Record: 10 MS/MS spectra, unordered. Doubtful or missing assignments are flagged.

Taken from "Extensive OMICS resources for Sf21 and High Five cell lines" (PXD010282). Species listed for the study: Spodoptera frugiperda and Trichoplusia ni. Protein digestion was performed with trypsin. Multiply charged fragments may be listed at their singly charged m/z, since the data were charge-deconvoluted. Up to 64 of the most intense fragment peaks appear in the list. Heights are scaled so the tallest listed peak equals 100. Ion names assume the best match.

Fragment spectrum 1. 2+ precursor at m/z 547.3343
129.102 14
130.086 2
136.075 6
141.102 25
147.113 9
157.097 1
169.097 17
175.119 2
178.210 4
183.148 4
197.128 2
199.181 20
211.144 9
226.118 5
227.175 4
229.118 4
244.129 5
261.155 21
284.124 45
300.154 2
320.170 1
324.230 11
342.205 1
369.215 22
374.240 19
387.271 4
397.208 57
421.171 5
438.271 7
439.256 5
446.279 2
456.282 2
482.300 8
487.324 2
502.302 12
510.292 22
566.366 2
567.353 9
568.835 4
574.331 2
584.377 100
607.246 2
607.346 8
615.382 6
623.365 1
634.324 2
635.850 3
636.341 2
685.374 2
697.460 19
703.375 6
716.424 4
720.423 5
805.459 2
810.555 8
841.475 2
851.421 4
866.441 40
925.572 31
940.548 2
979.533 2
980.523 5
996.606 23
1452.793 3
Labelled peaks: {"y1-18": 129.10, "y1-17": 130.09, "a2": 141.10, "y1": 147.11, "b2": 169.10, "IP-28 internal": 183.15, "LI-28 internal": 199.18, "IP internal": 211.14, "LI internal": 227.18, "DL internal": 229.12, "y2-17": 244.13, "y2": 261.16, "b3": 284.12, "ADL internal": 300.15, "LIP internal": 324.23, "DLI internal": 342.21, "a4": 369.22, "y3": 374.24, "b4": 397.21, "PILN internal": 438.27, "DLIP internal": 439.26, "a5": 482.30, "y4": 487.32, "b5": 510.29, "y5-17": 567.35, "y5": 584.38, "b6": 607.35, "y6": 697.46, "b7": 720.42, "y8": 925.57, "y9": 996.61}
Top hit: PADLIPILNK
Reliability: 99%

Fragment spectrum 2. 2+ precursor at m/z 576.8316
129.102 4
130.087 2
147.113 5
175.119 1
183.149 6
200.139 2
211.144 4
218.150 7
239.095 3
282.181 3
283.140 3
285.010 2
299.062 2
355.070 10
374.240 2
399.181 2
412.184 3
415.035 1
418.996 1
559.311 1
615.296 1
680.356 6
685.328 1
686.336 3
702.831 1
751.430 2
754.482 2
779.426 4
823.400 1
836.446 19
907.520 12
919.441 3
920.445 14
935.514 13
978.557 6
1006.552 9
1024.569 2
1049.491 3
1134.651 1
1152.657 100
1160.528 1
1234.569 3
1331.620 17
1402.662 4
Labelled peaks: {"y1-18": 129.10, "y1-17": 130.09, "y1": 147.11, "y2-18": 200.14, "y2": 218.15, "PAL internal": 282.18, "y4": 374.24, "b3": 399.18, "b6": 680.36, "a7": 751.43, "y8": 754.48, "b7": 779.43, "b8": 836.45, "a9": 907.52, "b9": 935.51, "a10": 978.56, "b10": 1006.55, "precursor": 1152.66}
Top hit: C[+39.9949]VRPALVGVAK
Reliability: 70%

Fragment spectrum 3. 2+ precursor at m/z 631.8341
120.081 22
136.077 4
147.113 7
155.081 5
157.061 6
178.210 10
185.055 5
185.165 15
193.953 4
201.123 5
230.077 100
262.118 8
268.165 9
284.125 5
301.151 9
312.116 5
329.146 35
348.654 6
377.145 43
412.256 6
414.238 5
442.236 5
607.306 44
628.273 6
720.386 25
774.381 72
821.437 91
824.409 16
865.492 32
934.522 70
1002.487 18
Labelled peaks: {"y1": 147.11, "b2": 230.08, "a3": 301.15, "b3-17": 312.12, "b3": 329.15, "y6": 607.31, "y7": 720.39, "y8": 821.44, "y9": 934.52}
Top hit: NN[+0.9840]VLTIGNTSTK
Reliability: 55%
Could also be: N[+0.9840]NVLTIGNTSTK - 45%
The doubt is over which residue is modified.

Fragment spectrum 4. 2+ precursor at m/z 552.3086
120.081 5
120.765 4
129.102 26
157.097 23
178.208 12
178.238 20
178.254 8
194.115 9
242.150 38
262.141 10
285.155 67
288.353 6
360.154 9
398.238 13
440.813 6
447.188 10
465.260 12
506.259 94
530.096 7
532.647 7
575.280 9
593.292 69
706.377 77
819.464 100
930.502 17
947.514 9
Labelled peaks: {"immonium F": 120.08, "a1": 129.10, "b1": 157.10, "QL internal": 242.15, "y2": 262.14, "b2": 285.16, "PFD internal": 360.15, "b3": 398.24, "SPFD internal": 447.19, "y8-18(2+)": 465.26, "y4": 506.26, "y5-18": 575.28, "y5": 593.29, "y6": 706.38, "y7": 819.46, "y8-17": 930.50, "y8": 947.51}
Top hit: [+43.0058]-LQLLSPFDK
Reliability: 90%

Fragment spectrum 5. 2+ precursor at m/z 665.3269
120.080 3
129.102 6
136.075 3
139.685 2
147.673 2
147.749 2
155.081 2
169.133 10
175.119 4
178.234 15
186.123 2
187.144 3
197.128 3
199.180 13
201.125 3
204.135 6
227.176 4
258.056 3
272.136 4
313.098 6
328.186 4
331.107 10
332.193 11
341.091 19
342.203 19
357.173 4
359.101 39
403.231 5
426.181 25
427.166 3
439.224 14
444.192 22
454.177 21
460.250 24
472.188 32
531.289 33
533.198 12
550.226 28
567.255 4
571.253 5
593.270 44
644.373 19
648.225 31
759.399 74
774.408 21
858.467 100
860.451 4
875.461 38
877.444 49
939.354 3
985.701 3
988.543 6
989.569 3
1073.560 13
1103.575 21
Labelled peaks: {"y1-18": 129.10, "y2-18": 186.12, "y2": 204.14, "b2": 258.06, "IVD internal": 328.19, "a3": 331.11, "y3": 332.19, "b3-18": 341.09, "b3": 359.10, "y4": 403.23, "a4": 444.19, "b4-18": 454.18, "y5": 460.25, "b4": 472.19, "y6": 531.29, "b5": 571.25, "y7": 644.37, "y8": 759.40, "y9": 858.47}
Top hit: C[+57.0215]N[-17.0265]TIVDIAGAQGK
Reliability: 75%

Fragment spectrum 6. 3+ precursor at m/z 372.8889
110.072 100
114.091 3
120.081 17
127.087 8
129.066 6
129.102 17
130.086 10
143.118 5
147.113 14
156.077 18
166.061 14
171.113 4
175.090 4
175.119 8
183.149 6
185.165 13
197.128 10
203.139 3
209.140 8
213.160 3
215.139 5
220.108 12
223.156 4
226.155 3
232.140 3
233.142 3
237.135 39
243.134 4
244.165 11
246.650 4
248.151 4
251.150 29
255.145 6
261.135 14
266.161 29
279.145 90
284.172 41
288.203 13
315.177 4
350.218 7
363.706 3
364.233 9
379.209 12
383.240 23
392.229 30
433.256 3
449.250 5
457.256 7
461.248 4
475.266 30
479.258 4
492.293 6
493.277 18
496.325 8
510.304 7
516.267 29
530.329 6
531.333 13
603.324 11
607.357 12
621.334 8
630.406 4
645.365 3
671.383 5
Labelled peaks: {"immonium H": 110.07, "a1": 114.09, "y1-18": 129.10, "y1-17": 130.09, "y1": 147.11, "IV-28 internal": 185.17, "LT-18 internal": 197.13, "VH-28 internal": 209.14, "IV internal": 213.16, "LT internal": 215.14, "VH internal": 237.14, "a2": 251.15, "b2-18": 261.14, "y2-18": 266.16, "b2": 279.15, "y2": 284.17, "IVH internal": 350.22, "a3": 364.23, "y3": 383.24, "b3": 392.23, "b4-18": 475.27, "b4": 493.28, "y4": 496.33, "b5-18": 603.32, "y5-17": 607.36, "b5": 621.33}
Top hit: [+27.9949]-LHLTQIVHK
Reliability: 90%

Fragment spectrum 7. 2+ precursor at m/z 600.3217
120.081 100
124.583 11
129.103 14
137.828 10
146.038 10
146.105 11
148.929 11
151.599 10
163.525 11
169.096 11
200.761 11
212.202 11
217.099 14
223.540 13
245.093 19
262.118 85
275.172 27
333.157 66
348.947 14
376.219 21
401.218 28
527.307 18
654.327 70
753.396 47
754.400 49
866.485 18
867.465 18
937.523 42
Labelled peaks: {"immonium F": 120.08, "y1-18": 129.10, "b2-17": 245.09, "b2": 262.12, "y2": 275.17, "b3": 333.16, "y3": 376.22, "y5": 654.33, "y6": 753.40, "y6 13C": 754.40, "y7": 866.49, "y8": 937.52}
Top hit: FNALVFMTQK selected as M+1
Reliability: 99%

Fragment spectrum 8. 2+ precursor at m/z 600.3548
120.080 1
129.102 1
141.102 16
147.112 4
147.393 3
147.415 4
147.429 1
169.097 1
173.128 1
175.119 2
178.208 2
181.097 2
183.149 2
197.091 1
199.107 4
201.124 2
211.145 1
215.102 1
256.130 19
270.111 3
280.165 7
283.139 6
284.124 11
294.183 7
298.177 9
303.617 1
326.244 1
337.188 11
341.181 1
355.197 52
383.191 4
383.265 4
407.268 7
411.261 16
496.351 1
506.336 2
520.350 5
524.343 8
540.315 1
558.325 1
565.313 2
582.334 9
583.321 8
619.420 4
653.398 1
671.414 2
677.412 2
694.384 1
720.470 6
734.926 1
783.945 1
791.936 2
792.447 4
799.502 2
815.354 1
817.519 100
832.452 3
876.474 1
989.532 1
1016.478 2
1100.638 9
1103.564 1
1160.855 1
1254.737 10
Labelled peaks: {"immonium F": 120.08, "y1-18": 129.10, "S[-18.0106]V-28 internal": 141.10, "y1": 147.11, "S[-18.0106]V internal": 169.10, "TV-28 internal": 173.13, "PT-18 internal": 181.10, "b2-18": 197.09, "PT internal": 199.11, "TV internal": 201.12, "b2": 215.10, "a3": 256.13, "VPT-18 internal": 280.17, "b3": 284.12, "y2": 294.18, "VPT internal": 298.18, "VIL internal": 326.24, "a4": 355.20, "b4": 383.19, "y3": 407.27, "PTVI internal": 411.26, "y4": 520.35, "PTVIL internal": 524.34, "y5": 619.42, "PTVILF internal": 671.41, "y6": 720.47, "y7-18": 799.50, "y7": 817.52, "y10": 1100.64}
Top hit: VDS[-18.0106]VPTVILFK
Reliability: 50%
Could also be: VD[-18.0106]SVPTVILFK - 35%
The doubt is over which residue is modified.

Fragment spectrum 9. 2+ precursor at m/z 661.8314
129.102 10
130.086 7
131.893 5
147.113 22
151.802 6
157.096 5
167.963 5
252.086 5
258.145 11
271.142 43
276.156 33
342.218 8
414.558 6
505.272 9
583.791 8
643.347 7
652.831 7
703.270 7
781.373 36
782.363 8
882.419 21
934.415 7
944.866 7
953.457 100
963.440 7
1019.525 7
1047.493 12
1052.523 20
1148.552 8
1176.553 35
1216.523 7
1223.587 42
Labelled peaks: {"a2": 129.10, "y1-17": 130.09, "y1": 147.11, "b2": 157.10, "y2-18": 258.15, "b3": 271.14, "y2": 276.16, "y11(2+)": 583.79, "precursor-18(2+)": 652.83, "y7": 781.37, "y8": 882.42, "b10": 934.42, "y9": 953.46, "y10": 1052.52, "y11-18": 1148.55, "b12": 1176.55, "y12": 1223.59}
Top hit: VGNVATPSEGLEK and a sodium ion in place of a proton (+21.982 Da), position not fixed by the fragments
Reliability: 90%

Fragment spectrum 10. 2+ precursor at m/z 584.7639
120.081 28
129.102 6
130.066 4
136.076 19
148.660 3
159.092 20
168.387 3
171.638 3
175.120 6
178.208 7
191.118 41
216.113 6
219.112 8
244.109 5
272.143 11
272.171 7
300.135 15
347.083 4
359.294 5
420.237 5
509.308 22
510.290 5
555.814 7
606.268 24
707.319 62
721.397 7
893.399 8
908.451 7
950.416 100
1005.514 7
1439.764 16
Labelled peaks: {"immonium F": 120.08, "immonium W": 159.09, "y1": 175.12, "a2": 191.12, "GW-28 internal": 216.11, "b2": 219.11, "GW internal": 244.11, "y5": 606.27, "y6": 707.32, "y7": 893.40, "y8": 950.42}
Top hit: AFGWTGNMER
Reliability: 99%